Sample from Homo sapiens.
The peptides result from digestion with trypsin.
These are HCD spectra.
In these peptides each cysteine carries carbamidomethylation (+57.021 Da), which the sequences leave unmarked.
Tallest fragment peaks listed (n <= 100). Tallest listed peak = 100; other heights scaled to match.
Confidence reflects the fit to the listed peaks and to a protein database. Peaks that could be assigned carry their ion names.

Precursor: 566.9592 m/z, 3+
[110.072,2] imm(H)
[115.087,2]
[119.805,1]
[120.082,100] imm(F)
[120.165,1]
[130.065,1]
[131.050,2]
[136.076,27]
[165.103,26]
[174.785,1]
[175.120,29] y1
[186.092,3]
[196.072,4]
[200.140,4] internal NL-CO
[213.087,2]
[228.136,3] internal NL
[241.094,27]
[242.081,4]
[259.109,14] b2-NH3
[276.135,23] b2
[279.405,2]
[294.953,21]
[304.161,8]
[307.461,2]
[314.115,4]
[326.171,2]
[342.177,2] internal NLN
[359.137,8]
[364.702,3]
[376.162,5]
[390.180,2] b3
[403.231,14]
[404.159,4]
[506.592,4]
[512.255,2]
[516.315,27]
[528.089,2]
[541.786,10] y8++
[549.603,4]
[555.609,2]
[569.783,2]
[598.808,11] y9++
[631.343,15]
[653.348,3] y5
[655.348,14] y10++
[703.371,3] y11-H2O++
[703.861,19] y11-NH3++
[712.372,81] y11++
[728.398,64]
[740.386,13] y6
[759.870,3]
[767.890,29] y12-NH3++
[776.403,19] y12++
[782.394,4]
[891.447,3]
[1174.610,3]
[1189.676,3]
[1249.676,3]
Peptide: FQNLNWRSHNNLR
P(correct): 99%
Chemical formula: C74H111N27O20; Monoisotopic mass: 1697.8499 Da; Intensity explained: 55%; From protein: Opioid growth factor receptor (OGFR, Q9NZT2); Protein positions: 200-212; Observed mass: 1697.856 Da